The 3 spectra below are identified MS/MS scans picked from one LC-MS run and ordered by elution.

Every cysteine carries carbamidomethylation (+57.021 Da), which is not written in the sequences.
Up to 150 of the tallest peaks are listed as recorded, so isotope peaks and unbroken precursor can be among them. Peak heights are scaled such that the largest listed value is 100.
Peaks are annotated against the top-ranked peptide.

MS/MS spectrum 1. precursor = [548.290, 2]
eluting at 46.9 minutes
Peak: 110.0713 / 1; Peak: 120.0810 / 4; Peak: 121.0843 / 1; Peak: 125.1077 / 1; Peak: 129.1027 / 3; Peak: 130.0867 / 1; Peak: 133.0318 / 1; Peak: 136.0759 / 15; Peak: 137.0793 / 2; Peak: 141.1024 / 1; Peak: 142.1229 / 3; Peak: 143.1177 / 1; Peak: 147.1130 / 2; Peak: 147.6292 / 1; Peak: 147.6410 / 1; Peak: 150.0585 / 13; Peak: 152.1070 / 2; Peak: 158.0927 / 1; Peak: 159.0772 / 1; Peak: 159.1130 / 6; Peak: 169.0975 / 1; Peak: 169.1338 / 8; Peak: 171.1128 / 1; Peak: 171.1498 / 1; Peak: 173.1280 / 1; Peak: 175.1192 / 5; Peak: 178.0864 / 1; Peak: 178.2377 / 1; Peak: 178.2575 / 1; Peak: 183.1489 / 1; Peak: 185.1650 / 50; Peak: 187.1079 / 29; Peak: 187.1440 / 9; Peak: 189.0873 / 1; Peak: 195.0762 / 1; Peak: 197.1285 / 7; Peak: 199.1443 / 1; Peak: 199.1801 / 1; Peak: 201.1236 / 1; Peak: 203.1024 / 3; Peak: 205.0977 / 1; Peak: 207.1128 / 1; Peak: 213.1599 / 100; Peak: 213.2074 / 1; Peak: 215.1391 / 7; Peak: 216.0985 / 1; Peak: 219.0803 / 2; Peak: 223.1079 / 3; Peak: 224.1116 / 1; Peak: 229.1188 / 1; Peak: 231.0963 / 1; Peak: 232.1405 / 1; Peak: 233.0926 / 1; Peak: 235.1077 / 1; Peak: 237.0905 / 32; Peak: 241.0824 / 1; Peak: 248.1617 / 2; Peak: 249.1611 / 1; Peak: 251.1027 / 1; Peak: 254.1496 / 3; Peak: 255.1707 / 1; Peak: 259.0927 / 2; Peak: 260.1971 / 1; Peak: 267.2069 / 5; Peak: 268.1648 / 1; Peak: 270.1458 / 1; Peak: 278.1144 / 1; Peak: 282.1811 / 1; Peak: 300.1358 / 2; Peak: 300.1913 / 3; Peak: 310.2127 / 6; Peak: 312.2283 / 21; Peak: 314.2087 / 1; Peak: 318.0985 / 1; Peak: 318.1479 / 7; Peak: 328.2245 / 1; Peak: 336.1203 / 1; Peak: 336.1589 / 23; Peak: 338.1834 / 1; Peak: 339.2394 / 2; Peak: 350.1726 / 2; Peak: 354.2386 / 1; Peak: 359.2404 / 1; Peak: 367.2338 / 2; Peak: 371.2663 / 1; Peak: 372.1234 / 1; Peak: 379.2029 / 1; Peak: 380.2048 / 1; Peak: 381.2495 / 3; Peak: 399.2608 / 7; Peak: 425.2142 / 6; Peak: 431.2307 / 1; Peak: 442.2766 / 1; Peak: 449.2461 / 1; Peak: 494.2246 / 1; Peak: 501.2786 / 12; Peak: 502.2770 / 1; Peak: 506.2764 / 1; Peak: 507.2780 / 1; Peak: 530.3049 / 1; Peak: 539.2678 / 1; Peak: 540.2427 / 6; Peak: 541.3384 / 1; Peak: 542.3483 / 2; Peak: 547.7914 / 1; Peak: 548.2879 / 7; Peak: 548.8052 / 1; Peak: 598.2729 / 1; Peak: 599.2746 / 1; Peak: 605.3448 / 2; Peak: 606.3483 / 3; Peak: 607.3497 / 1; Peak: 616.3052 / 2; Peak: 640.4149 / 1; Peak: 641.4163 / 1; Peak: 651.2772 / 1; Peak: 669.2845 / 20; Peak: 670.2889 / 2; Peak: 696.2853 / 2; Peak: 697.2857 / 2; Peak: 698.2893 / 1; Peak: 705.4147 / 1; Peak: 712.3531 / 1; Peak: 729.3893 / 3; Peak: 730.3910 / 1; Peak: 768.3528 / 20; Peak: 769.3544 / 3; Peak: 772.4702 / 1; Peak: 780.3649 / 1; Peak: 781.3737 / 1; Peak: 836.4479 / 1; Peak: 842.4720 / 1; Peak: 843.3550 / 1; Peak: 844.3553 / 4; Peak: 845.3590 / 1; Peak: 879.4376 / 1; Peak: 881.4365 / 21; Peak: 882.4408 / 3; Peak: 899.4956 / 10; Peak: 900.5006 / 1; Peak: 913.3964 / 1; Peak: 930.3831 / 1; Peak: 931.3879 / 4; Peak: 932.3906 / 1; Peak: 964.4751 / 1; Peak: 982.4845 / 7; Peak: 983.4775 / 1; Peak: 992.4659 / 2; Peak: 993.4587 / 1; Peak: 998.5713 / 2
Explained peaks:
136.08,Y immonium
137.08,Y immonium isotope
158.09,y1-17
175.12,y1
187.14,a2
197.13,b2-18
215.14,b2
310.21,b3-18
314.21,internal-TLV
328.22,b3
338.18,y2
425.21,y3
540.24,y4
548.29,prec^2
651.28,y5-18
669.28,y5
670.29,y5 isotope
768.35,y6
769.35,y6 isotope
881.44,y7
882.44,y7 isotope
964.48,y8-18
982.48,y8
Top hit: LTLVEDSYR
Certainty: very strong
Not ruled out: none found
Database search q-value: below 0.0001; Precursor neutral mass: 1094.565 Da

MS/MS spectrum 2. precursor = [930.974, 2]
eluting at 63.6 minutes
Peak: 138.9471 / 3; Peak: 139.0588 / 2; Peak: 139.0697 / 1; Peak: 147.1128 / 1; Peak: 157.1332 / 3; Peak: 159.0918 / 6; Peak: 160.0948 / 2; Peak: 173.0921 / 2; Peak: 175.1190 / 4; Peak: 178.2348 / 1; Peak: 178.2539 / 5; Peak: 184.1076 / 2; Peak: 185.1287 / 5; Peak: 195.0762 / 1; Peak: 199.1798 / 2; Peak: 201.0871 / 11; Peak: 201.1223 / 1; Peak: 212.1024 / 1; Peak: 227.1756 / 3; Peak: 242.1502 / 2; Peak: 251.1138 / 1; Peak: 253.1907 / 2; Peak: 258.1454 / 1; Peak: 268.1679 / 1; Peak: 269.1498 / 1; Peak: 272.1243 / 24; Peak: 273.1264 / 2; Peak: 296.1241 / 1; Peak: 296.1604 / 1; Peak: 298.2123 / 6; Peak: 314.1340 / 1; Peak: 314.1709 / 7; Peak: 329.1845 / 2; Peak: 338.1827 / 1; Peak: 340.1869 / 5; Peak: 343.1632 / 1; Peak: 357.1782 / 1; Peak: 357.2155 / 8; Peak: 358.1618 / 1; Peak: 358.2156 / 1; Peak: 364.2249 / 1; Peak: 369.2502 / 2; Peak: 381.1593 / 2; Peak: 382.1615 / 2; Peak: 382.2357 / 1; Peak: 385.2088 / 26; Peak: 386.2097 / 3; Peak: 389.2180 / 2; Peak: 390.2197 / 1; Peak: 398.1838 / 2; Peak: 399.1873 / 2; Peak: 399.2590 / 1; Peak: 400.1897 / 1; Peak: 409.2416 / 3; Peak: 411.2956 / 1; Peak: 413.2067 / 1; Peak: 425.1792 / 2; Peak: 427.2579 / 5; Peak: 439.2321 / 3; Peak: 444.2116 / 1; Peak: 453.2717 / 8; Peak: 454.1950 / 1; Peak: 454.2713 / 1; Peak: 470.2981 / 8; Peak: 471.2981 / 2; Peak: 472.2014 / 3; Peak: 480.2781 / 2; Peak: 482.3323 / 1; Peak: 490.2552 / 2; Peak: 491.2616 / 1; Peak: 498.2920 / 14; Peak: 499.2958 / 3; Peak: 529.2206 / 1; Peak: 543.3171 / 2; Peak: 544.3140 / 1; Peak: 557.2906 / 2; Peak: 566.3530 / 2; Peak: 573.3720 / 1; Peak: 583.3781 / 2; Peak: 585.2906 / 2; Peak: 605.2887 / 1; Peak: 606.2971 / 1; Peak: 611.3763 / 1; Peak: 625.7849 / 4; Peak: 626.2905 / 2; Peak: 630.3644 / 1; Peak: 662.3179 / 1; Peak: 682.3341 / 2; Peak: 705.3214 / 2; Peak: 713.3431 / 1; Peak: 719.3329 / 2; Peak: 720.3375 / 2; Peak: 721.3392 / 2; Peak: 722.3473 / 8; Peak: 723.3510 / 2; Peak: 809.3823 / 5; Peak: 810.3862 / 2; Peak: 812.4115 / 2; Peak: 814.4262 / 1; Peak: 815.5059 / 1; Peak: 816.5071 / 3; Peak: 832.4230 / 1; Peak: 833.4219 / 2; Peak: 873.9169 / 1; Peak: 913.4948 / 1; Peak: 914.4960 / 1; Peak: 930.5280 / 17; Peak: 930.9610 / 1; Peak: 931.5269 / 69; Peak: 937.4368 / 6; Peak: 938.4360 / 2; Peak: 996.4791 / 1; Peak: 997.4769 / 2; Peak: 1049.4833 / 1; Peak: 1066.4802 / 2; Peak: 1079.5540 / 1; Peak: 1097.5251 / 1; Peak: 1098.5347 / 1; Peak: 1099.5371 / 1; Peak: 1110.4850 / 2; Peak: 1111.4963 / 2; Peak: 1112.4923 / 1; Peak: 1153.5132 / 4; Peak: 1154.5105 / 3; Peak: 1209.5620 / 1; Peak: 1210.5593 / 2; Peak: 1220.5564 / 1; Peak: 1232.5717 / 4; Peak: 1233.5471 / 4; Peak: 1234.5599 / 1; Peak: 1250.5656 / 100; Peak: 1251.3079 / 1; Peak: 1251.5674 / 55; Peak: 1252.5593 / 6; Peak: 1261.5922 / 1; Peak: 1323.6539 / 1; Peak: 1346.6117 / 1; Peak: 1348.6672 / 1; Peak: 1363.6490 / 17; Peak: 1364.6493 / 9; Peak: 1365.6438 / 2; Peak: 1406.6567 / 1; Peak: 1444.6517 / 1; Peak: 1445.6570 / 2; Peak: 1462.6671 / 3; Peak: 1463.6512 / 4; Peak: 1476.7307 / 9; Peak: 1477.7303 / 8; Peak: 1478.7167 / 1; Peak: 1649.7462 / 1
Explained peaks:
157.13,internal-AI-28
173.09,a2
175.12,y1
185.13,internal-AI
199.18,internal-IL-28
201.09,b2
227.18,internal-IL
272.12,b3
273.13,b3 isotope
296.12,internal-PSE-18
296.16,internal-EAI-18
298.21,internal-AIL
314.13,internal-PSE
314.17,internal-EAI
338.18,y2
357.22,a4
358.22,a4 isotope
385.21,b4
386.21,b4 isotope
411.30,internal-AILL
427.26,internal-EAIL
439.23,y3
470.30,a5
471.30,a5 isotope
480.28,b5-18
498.29,b5
499.30,b5 isotope
583.38,a6
611.38,b6
625.78,y11^2
626.29,y11^2 isotope
682.33,y12^2
705.32,y6-17
722.35,y6
723.35,y6 isotope
809.38,y7
810.39,y7 isotope
937.44,y8
938.44,y8 isotope
1066.48,y9
1153.51,y10
1154.51,y10 isotope
1233.55,y11-17
1234.56,y11-17 isotope
1250.57,y11
1251.57,y11 isotope
1346.61,y12-17
1363.65,y12
1364.65,y12 isotope
1365.64,y12 2nd isotope
1476.73,y13
1477.73,y13 isotope
Top hit: AEAILLPSEQSPGETYR
Certainty: very strong
Not ruled out: none found
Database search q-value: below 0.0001; Precursor neutral mass: 1859.933 Da

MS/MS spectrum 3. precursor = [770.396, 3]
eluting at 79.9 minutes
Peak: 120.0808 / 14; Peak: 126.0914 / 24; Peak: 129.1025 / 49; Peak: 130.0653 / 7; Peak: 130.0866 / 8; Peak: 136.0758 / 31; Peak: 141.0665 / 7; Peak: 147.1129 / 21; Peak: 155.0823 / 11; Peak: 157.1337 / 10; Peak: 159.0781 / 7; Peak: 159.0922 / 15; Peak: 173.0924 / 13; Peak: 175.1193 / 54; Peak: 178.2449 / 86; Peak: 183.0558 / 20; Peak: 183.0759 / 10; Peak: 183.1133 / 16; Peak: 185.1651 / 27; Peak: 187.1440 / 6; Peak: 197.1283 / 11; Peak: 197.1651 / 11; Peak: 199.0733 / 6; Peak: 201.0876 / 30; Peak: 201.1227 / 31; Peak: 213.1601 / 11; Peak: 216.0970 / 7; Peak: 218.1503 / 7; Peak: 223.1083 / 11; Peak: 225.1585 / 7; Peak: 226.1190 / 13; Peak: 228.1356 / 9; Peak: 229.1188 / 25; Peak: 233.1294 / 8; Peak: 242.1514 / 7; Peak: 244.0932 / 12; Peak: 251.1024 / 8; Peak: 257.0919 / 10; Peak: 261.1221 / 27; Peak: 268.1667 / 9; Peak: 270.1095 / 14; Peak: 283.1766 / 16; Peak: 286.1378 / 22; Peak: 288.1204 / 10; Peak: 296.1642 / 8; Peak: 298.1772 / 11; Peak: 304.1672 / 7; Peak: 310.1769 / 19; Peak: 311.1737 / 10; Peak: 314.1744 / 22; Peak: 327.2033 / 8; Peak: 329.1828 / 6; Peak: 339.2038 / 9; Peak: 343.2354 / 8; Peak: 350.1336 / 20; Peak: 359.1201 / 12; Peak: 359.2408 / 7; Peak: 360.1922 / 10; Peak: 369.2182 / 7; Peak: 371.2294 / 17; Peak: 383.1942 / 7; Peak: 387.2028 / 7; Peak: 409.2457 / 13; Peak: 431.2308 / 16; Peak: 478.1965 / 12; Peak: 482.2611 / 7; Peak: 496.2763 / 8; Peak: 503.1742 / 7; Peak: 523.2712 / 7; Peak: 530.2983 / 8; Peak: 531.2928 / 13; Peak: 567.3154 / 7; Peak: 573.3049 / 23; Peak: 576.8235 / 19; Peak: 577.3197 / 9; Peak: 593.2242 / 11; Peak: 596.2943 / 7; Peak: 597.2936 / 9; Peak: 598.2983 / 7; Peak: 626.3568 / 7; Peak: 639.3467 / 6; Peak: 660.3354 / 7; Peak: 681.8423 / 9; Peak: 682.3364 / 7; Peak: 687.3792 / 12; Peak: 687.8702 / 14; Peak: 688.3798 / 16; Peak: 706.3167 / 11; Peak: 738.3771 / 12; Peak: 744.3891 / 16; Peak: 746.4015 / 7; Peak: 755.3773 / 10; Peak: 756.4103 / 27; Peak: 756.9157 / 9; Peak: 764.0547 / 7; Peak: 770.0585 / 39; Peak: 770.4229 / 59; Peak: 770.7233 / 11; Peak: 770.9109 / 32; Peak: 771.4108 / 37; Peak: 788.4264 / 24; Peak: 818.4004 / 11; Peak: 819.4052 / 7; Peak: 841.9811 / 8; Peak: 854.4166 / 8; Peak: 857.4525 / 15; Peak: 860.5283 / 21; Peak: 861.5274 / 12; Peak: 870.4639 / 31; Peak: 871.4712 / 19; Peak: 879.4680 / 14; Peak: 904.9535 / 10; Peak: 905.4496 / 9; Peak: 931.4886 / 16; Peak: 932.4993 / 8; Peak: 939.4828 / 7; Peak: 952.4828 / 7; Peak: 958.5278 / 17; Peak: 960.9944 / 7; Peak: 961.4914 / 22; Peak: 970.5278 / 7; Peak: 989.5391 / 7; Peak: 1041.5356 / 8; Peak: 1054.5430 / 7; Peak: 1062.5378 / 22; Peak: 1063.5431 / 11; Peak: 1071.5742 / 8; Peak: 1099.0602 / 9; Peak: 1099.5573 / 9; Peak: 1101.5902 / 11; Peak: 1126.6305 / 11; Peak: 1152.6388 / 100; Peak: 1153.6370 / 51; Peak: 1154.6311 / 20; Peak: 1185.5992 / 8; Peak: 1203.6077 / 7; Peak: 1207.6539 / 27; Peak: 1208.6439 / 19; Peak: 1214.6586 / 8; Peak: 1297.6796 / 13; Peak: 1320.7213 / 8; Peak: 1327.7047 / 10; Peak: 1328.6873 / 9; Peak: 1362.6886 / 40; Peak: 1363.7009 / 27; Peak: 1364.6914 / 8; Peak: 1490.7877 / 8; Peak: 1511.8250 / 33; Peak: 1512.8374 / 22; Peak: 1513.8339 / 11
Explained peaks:
129.10,y1-18
130.09,y1-17
136.08,Y immonium
147.11,y1
201.12,a2
229.12,b2
286.14,b3
310.18,y2
409.25,y3
681.84,y12^2
860.53,y8
861.53,y8 isotope
1362.69,y12
1363.70,y12 isotope
1490.79,y13
Top hit: IDGADYAIKPMNCPGAILVYK
Certainty: strong
Not ruled out: none found
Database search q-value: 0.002; Precursor neutral mass: 2308.166 Da

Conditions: The origin of the sample is Moorella thermoacetica ATCC 39073. Sample conditions: strain: ATCC 39073. The proteins underwent trypsin digestion. The instrument in this experiment was Orbitrap Fusion Lumos; ions were fragmented by HCD.